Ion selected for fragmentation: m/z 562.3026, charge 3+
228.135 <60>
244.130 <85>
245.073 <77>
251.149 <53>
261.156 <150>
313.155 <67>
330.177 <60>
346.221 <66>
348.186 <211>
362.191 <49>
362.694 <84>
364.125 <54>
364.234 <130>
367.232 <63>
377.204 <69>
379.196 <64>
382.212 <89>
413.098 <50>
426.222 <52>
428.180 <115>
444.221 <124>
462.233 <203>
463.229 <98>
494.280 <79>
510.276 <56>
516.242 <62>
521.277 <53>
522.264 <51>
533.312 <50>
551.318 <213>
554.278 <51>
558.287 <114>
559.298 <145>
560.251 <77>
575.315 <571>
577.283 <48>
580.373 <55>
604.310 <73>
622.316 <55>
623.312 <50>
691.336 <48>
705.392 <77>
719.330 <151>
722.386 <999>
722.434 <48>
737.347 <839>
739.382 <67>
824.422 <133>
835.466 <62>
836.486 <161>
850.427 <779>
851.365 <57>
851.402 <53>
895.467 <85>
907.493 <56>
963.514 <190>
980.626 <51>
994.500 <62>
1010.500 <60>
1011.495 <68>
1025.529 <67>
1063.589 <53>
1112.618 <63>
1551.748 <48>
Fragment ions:
261.156	y2
348.186	y3
462.233	y4
575.315	y5
722.386	y6
835.466	y7
1063.589	y9
251.149	b2
364.234	b3
622.316	b5
737.347	b6
850.427	b7
963.514	b8
244.130	y2-NH3
330.177	y3-H2O
444.221	y4-H2O
558.287	y5-NH3
346.221	b3-H2O
604.310	b5-H2O
719.330	b6-H2O
228.135	LN internal
ID: HLIEEDLLFLNSNK (confident)
Elemental formula: C76H121N19O24
Monoisotopic mass: 1683.8832 Da
Precursor mass error: +1.7 ppm
Share of listed intensity explained: 62%
Backbone bonds with an ion: 10 of 13
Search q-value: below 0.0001
Taxon: Flavobacterium johnsoniae
Precursor neutral mass: 1683.886 Da

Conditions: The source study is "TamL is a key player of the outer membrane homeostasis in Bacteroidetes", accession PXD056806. Taxonomy: Flavobacterium johnsoniae. Protease: trypsin. MS used: timsTOF Pro.